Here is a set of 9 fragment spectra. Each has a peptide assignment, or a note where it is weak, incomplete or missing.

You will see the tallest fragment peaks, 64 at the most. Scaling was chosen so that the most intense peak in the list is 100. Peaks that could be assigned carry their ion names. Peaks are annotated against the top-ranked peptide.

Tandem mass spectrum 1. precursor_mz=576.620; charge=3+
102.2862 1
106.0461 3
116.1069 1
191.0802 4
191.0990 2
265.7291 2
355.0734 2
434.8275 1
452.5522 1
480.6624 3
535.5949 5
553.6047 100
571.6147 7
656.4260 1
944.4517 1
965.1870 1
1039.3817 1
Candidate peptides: unknown
Neutral mass: 1726.838 Da

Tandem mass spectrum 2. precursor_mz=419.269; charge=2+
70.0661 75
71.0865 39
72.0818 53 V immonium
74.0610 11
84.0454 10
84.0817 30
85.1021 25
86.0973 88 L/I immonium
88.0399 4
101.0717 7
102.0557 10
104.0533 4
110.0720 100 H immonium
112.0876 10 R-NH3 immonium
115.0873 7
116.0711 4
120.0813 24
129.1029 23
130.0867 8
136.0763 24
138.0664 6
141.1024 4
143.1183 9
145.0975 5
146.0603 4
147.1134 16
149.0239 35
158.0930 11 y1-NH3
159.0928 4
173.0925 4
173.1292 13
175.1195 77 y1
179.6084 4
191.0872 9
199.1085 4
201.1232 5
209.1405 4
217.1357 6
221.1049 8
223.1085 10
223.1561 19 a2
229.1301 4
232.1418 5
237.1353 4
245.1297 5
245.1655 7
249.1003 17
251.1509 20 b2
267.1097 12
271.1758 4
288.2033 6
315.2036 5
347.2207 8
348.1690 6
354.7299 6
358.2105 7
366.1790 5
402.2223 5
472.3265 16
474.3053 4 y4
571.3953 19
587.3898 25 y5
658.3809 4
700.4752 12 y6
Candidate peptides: {"HLLLVSR": "low"}
Neutral mass: 836.523 Da

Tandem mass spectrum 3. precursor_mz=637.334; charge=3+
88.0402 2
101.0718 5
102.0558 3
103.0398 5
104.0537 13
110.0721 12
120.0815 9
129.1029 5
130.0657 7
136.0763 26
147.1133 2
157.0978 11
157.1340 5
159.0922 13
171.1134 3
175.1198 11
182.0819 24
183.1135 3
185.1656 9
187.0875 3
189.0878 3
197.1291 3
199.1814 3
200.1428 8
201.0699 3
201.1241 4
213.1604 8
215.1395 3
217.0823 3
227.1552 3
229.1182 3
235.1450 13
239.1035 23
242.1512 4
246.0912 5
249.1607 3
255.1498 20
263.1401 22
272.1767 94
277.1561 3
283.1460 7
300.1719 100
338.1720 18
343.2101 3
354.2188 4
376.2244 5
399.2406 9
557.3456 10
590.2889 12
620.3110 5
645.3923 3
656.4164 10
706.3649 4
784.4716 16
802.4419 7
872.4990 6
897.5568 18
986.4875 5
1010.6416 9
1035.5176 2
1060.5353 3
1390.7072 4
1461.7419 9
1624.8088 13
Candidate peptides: unknown
Neutral mass: 1908.980 Da

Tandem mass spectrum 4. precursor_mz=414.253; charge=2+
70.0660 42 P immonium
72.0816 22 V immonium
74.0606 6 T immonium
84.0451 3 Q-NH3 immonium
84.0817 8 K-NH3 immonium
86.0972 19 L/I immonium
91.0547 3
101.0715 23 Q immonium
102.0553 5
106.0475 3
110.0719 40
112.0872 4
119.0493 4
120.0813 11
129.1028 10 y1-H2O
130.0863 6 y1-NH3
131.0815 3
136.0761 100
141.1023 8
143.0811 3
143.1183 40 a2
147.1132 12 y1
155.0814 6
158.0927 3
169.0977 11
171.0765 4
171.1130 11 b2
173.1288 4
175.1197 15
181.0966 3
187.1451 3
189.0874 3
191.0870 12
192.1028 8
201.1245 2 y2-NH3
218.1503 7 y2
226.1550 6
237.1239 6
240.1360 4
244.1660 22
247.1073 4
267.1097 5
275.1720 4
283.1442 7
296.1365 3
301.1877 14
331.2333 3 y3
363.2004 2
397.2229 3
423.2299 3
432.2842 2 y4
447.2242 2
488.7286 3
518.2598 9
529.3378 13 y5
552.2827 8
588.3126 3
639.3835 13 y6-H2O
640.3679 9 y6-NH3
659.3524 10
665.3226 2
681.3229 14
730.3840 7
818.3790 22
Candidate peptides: {"AVQPTIAK": "fairly high"}
Modified residues: none | Protein: Phosphoglycerate kinase (pgk, A0ABY3ZB14) | Protein positions: 40-47 | Organism: Streptomyces rimosus | Neutral mass: 826.491 Da | Order taken from the database: A1-V2

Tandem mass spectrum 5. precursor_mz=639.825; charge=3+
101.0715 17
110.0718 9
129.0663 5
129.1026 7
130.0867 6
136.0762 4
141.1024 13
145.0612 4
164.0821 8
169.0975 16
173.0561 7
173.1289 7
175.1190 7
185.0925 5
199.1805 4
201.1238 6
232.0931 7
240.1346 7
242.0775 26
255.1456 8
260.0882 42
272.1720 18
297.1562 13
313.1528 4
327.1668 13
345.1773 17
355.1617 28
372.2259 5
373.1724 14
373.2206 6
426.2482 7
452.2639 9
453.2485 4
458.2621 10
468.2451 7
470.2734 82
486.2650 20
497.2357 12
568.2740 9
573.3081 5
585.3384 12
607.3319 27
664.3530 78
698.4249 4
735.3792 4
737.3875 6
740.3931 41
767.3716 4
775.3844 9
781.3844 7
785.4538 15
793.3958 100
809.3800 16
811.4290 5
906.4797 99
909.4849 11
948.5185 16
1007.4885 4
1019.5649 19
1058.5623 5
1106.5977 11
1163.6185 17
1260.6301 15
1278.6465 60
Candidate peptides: no confident match
Neutral mass: 1916.453 Da

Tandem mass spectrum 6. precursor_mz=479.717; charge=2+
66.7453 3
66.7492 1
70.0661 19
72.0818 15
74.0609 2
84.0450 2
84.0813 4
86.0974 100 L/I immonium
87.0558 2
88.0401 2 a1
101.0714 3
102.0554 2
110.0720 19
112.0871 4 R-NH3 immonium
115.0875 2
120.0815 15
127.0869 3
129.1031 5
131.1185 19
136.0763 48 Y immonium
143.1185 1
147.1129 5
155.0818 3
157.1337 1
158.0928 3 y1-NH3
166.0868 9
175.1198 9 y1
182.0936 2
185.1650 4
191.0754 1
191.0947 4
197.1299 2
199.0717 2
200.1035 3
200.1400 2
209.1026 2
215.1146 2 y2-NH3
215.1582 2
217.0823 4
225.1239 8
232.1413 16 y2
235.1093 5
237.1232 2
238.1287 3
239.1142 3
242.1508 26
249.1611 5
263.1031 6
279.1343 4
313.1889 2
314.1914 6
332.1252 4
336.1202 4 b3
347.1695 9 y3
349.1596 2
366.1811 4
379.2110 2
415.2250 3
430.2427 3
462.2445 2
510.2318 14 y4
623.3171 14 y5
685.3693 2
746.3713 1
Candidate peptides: {"DGYLYDGR": "medium"}
Neutral mass: 957.419 Da

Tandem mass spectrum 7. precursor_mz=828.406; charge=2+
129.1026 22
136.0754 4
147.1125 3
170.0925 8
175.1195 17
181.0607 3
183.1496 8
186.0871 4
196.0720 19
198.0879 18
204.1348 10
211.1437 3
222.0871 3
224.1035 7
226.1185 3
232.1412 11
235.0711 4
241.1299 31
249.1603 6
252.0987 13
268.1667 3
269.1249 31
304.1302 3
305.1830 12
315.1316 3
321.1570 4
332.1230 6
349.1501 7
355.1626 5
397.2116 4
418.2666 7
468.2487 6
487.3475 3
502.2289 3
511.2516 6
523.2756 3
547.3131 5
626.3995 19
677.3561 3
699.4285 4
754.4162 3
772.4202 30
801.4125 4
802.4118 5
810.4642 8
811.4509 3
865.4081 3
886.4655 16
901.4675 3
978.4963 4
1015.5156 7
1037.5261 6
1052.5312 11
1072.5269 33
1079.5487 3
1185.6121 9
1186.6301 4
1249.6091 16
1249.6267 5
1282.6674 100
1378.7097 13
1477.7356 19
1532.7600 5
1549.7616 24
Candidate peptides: no confident match
Neutral mass: 1654.797 Da

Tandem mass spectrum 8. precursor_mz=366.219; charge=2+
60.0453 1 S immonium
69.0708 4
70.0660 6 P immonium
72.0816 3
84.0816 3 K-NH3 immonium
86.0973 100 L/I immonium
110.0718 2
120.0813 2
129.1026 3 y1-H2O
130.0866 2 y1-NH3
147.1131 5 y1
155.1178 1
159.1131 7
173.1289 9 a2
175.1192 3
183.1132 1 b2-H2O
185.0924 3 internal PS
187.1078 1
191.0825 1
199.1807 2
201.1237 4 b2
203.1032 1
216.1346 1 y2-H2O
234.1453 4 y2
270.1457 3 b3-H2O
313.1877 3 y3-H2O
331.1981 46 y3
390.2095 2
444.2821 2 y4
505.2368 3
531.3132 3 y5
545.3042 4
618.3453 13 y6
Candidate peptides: {"ISSIPSK": "high"}
Modified residues: none | Protein: DUF2795 domain-containing protein (SRIMR7_08380, A0ABY3YW40) | Protein positions: 42-48 | Organism: Streptomyces rimosus | Neutral mass: 730.423 Da | Order taken from the database: none

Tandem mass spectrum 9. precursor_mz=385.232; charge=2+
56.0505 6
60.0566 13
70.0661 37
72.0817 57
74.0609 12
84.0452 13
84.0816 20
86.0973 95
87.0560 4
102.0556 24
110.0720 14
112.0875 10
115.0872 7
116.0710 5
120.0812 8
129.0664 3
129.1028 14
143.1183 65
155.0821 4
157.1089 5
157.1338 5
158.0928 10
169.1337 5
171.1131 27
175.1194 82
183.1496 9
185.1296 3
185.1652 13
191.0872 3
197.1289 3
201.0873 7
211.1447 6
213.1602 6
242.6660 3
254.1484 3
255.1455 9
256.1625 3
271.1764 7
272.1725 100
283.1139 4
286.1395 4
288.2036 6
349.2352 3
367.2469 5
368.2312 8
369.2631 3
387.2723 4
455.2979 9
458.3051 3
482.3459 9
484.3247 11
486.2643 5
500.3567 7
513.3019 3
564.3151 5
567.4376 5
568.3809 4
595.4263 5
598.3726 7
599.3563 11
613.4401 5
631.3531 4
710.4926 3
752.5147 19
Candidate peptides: no reliable match
Neutral mass: 768.449 Da

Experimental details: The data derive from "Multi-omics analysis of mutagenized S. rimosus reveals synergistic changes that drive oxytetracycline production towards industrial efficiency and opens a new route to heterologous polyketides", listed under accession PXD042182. Sample from Streptomyces rimosus subsp. rimosus. Multi-omics comparison of wild-type Streptomyces rimosus with a classical-mutagenesis oxytetracycline hyperproducer, and a derivative in which the oxytetracycline cluster was deleted, grown in mannitol minimal medium. Label-free proteomes were taken during the oxytetracycline production phase (24 h) in biological triplicates. The runs here are MaxQuant peak-list partitions that each contain spectra from all samples. The digestion used trypsin. The data come from Q Exactive HF. The peak lists were processed by MaxQuant, which moves fragments of known charge to their 1+ m/z.